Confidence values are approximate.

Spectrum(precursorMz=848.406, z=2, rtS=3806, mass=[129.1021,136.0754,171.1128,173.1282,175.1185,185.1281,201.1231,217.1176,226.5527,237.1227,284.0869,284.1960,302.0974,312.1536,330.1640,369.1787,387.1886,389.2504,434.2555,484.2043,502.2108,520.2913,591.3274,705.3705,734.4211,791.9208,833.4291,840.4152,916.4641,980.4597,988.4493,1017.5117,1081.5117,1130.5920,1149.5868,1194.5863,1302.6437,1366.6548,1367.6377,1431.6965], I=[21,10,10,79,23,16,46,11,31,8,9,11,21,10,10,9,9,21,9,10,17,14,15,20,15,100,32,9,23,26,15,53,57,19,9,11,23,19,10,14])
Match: SLEGDITM[Oxidation]QNAMTLR (confidence 99%)
Elemental formula: C68H118N20O26S2
Theoretical neutral mass: 1694.7968 Da
Intensity explained: 67%
Cleavages seen: 12 of 14
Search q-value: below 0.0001
Taxon: Fervidobacterium pennivorans
Annotation: a2 (173.1282), y9 (1081.5117), y9-CH4SO (1017.5117), b2 (201.1231), y7 (833.4291), y8 (980.4597), y12-CH4SO (1302.6437), y8-CH4SO (916.4641), y1 (175.1185), internal-EGD (302.0974), y3 (389.2504), y6 (705.3705), y10-CH4SO (1130.5920), y12 (1366.6548), b5 (502.2108), y5 (591.3274), y13-CH4SO (1431.6965), y4 (520.2913), y10 (1194.5863), b3 (330.1640), b5-H2O (484.2043), b3-H2O (312.1536), internal-EGD-H2O (284.0869), b4-H2O (369.1787), b4 (387.1886)

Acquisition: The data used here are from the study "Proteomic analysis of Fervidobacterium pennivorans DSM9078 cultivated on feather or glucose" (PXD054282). Species of origin: Fervidobacterium pennivorans DSM 9078. The sample: strain: DSM 9078; genome: CP003260. Proteolytic enzyme: trypsin. For these measurements the instrument was Orbitrap Exploris 480.